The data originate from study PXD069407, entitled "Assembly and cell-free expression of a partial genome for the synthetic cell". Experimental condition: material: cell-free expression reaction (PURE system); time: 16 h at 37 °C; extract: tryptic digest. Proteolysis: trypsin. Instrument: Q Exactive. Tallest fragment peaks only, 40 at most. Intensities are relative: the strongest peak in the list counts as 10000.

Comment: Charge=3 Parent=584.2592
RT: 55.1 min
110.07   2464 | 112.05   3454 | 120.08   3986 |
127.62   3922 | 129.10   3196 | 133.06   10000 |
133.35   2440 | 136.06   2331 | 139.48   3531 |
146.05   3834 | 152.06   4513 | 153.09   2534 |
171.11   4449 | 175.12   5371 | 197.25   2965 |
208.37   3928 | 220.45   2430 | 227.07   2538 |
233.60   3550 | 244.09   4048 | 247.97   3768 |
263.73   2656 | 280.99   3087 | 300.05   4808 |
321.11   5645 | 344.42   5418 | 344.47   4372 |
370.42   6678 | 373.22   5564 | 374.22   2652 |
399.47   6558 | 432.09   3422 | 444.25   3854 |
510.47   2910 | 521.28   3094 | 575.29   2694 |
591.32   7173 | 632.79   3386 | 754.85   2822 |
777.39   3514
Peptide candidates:
1. DQNEDIDREDFAQR, probability 0.90
Modified residues: none
Elemental formula: C70H107N23O30
Monoisotopic mass: 1749.7554 Da
Error: +0.2 ppm
Intensity explained: 17%
Bond coverage: 6 of 13
Source protein: Recombination-associated protein RdgC (rdgC, Q8XEA1)
Measured neutral mass: 1749.756 Da
Fragment assignments:
ion	m/z
y1	175.12
y3	374.22
y4	521.28
y9^2	575.29
y10^2	632.79
b2	244.09
b2-NH3	227.07
imm. F	120.08